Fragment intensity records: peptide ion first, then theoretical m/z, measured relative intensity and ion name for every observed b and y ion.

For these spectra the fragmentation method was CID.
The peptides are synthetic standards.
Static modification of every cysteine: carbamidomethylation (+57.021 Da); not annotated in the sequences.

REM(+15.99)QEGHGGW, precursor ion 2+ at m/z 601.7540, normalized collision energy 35
205.097 10 y1
319.140 8 y3
433.186 5 b3
442.688 62 b7²⁺
456.199 10 y4
471.198 74 b8²⁺
499.709 100 b9²⁺
513.220 21 y5
561.245 64 b4
642.263 3 y6
690.288 31 b5
747.309 28 b6
884.368 28 b7

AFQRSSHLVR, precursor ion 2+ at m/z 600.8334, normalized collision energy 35
175.119 18 y1
219.113 3 b2
274.187 7 y2
347.171 4 b3
349.701 1 y6²⁺
387.271 11 y3
407.701 29 b7²⁺
427.751 6 y7²⁺
464.243 63 b8²⁺
491.781 12 y8²⁺
503.272 20 b4
513.778 36 b9²⁺
524.330 15 y4
565.315 8 y9²⁺
590.305 6 b5
611.362 19 y5
677.337 9 b6
698.394 59 y6
814.395 27 b7
854.495 1 y7
927.480 26 b8
982.554 2 y8
1026.548 100 b9
1129.623 2 y9

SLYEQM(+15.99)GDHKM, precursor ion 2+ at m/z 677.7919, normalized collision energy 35
201.123 4 b2
278.153 9 y2
294.134 2 y5²⁺
364.187 9 b3
415.212 20 y3
431.681 4 y7²⁺
493.229 9 b4
496.202 13 y8²⁺
530.239 7 y4
539.219 2 b9²⁺
577.734 100 y9²⁺
587.261 22 y5
603.266 29 b10²⁺
621.288 7 b5
634.276 9 y10²⁺
734.296 13 y6
768.323 4 b6
825.345 2 b7
862.355 11 y7
940.372 9 b8
991.397 22 y8
1077.431 13 b9
1154.460 16 y9

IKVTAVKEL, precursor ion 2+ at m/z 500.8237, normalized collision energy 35
242.186 38 b2
257.173 2 b5²⁺
261.145 4 y2
306.708 2 b6²⁺
341.255 22 b3
370.755 10 b7²⁺
389.239 19 y3
435.276 50 b8²⁺
442.302 7 b4
444.282 49 y8²⁺
488.308 14 y4
513.340 5 b5
559.345 10 y5
612.408 20 b6
660.393 44 y6
740.503 12 b7
759.461 100 y7
869.545 4 b8
887.556 4 y8

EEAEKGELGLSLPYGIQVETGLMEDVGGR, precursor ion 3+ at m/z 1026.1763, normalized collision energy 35
316.654 2 y6²⁺
382.174 1 y7²⁺
388.230 4 y4
438.716 1 y8²⁺
443.711 5 b8²⁺
459.172 2 b4
503.257 5 y5
517.750 1 y10²⁺
582.272 2 y11²⁺
587.267 2 b5
631.806 3 y12²⁺
632.300 15 y6
677.348 1 b13²⁺
695.835 2 y13²⁺
752.377 4 y14²⁺
758.880 1 b14²⁺
763.340 21 y7
773.331 7 b7
780.888 6 y15²⁺
787.391 7 b15²⁺
843.933 6 b16²⁺
862.420 5 y16²⁺
876.424 11 y8
886.415 21 b8
907.962 7 b17²⁺
910.946 100 y17²⁺
933.446 33 y9
943.437 10 b9
957.496 20 b18²⁺
967.488 19 y18²⁺
1011.004 21 y19²⁺
1034.494 11 y10
1056.521 11 b10
1067.546 4 y20²⁺
1072.542 6 b20²⁺
1096.057 8 y21²⁺
1101.052 8 b21²⁺
1143.553 12 b11
1152.599 6 y22²⁺
1157.594 9 b22²⁺
1163.536 26 y11
1217.120 3 y23²⁺
1223.115 9 b23²⁺
1245.631 4 y24²⁺
1256.637 33 b12
1262.604 12 y12
1287.636 11 b24²⁺
1309.678 14 y25²⁺
1345.149 2 b25²⁺
1353.690 4 b13
1390.663 19 y13
1394.683 11 b26²⁺
1409.718 1 y27²⁺
1423.194 5 b27²⁺
1451.705 8 b28²⁺
1503.747 2 y14
1516.753 2 b14
1560.769 4 y15
1686.859 4 b16
1723.832 1 y16
1820.885 3 y17
1913.985 1 b18

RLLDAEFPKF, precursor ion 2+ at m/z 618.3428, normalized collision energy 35
294.181 4 y2
383.277 1 b3
391.234 19 y3
423.229 1 b7²⁺
471.756 4 b8²⁺
498.303 19 b4
535.803 17 b9²⁺
538.302 10 y4
540.292 2 y9²⁺
569.341 4 b5
698.383 26 b6
738.382 14 y6
845.452 100 b7
942.504 5 b8
1070.599 4 b9

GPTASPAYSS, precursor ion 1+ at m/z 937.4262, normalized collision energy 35
356.145 4 y3
414.198 4 b5
427.182 1 y4
511.251 2 b6
524.235 100 y5
582.288 12 b7
611.267 24 y6
682.304 10 y7
745.352 69 b8
783.352 1 y8
832.384 38 b9
880.405 3 y9

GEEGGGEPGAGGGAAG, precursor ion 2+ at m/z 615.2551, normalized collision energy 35
187.071 23 b2
316.114 41 b3
332.156 9 y5
373.135 14 b4
389.178 68 y6
430.157 50 b5
460.215 32 y7
487.178 59 b6
517.237 27 y8
713.274 36 b8
743.332 64 y10
770.295 32 b9
800.353 50 y11
841.332 95 b10
857.375 23 y12
898.354 18 b11
914.396 68 y13
955.375 9 b12
1012.397 9 b13
1083.434 100 b14

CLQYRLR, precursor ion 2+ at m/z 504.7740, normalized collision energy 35
175.119 100 y1
274.122 51 b2
288.203 55 y2
304.187 20 y4²⁺
361.176 12 b5²⁺
368.217 25 y5²⁺
402.181 69 b3
417.718 33 b6²⁺
424.759 24 y6²⁺
444.304 31 y3
565.244 16 b4
607.367 31 y4
721.345 63 b5
735.426 41 y5
834.429 67 b6

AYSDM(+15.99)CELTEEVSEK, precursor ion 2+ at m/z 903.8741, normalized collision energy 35
276.155 3 y2
322.140 3 b3
363.187 57 y3
411.198 1 y7²⁺
437.167 5 b4
462.256 26 y4
584.202 7 b5
591.298 40 y5
685.794 24 y11²⁺
720.341 45 y6
743.308 13 y12²⁺
744.233 9 b6
786.824 100 y13²⁺
821.389 92 y7
868.355 15 y14²⁺
873.275 24 b7
934.473 53 y8
986.359 21 b8
1063.515 33 y9
1087.407 10 b9
1216.450 10 b10
1223.546 49 y10
1345.492 12 b11
1370.581 17 y11
1444.561 28 b12
1485.608 12 y12
1531.593 3 b13
1572.640 13 y13
1660.635 3 b14

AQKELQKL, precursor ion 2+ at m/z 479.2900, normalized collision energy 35
200.103 37 b2
260.197 42 y2
328.198 6 b3
349.695 9 b6²⁺
379.742 29 y6²⁺
388.255 16 y3
413.743 47 b7²⁺
443.771 23 y7²⁺
457.241 39 b4
501.340 18 y4
570.325 25 b5
630.382 45 y5
698.383 68 b6
758.477 100 y6
826.478 9 b7